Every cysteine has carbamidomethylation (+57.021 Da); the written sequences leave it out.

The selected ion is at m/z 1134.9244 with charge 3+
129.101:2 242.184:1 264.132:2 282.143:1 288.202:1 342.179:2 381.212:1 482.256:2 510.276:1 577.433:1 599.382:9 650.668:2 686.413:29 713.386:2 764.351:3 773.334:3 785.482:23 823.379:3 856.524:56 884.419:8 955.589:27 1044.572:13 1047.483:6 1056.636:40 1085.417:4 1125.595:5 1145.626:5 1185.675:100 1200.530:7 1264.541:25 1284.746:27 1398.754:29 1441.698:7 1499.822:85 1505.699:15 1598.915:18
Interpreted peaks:
ion	m/z
y2	288.202
y5	599.382
y6	686.413
y7	785.482
y8	856.524
y9	955.589
y10	1056.636
y11	1185.675
y12	1284.746
y14	1499.822
y15	1598.915
b2	242.184
b11	1125.595
b14	1505.699
internal PPF	342.179
Shortlist:
1. LKPPFPAGM[Oxidation]GLYGCPTTVTNVETVAVSPTILR (confidence 90%)
Mods: oxidation on M9
Calculated monoisotopic mass: 3401.7727 Da
Precursor mass error: -6.3 ppm
Bonds covered: 14 of 31
Protein match: NADH dehydrogenase [ubiquinone] flavoprotein 1, mitochondrial (PPAR00522_LOCUS14001, A0A7S0V3A3)
Measured neutral mass: 3401.751 Da

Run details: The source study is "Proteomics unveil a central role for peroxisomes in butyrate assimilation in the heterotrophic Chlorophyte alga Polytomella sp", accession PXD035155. The sample is from Polytomella sp. SAG 198.80. Experimental condition: strain: SAG 198.80; material: cells; medium: HAP medium with acetate (1 gC/L); time: exponential growth phase. Digestion was done with trypsin. The peptides were measured on Q Exactive HF.